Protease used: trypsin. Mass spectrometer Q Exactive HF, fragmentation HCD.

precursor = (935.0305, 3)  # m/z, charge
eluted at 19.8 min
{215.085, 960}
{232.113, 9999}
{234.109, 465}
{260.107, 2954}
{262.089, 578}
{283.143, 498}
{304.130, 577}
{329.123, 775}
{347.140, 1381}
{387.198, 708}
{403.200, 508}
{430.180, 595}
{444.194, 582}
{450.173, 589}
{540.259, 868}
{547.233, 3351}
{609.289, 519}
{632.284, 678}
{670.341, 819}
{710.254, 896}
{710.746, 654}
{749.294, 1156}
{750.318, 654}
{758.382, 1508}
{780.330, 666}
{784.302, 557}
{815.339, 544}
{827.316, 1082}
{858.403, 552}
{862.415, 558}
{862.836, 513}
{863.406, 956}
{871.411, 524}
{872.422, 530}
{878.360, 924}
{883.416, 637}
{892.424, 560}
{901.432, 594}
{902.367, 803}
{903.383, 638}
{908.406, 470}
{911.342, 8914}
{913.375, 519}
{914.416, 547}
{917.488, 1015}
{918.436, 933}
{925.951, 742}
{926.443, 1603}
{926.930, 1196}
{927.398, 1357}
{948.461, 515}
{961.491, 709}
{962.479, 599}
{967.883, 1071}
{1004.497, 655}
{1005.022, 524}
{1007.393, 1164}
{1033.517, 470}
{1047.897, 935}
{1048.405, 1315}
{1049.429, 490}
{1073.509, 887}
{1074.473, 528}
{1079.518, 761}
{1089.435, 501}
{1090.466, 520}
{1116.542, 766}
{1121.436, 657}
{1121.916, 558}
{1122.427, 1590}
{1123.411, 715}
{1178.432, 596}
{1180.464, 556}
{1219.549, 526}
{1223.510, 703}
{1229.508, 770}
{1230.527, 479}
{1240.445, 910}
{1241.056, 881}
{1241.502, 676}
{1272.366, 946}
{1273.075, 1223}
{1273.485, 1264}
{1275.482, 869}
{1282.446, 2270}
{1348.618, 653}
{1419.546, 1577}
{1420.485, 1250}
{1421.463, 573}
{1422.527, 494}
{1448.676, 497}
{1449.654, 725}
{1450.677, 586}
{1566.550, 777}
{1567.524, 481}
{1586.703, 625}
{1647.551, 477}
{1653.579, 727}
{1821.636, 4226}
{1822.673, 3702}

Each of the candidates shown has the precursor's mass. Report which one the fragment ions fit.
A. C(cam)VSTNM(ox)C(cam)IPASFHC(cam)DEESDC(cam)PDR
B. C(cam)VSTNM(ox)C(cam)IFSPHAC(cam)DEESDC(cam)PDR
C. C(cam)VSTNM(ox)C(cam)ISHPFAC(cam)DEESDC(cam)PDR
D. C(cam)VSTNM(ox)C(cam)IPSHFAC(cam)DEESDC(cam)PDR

Result: A, C(cam)VSTNM(ox)C(cam)IPASFHC(cam)DEESDC(cam)PDR.

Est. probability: 0.99
Peak labels: 232.113 is a(2) | 911.342 is y(15)^2+ | 547.233 is y(4) | 260.107 is b(2) | 1282.446 is y(10) | 347.140 is b(3) | 1048.405 is y(17)^2+ 13C | 1007.393 is y(8) | 749.294 is y(6) | 967.883 is y(16)^2+ | 1047.897 is y(17)^2+ | 710.254 is y(11)^2+ | 540.259 is internal PASFH | 1566.550 is y(12) | 329.123 is b(3)-18 | 1653.579 is y(13) | 387.198 is y(3) | 1121.436 is y(18)^2+ | 1178.432 is y(19)^2+ | 430.180 is b(4)-18 | 403.200 is internal PASF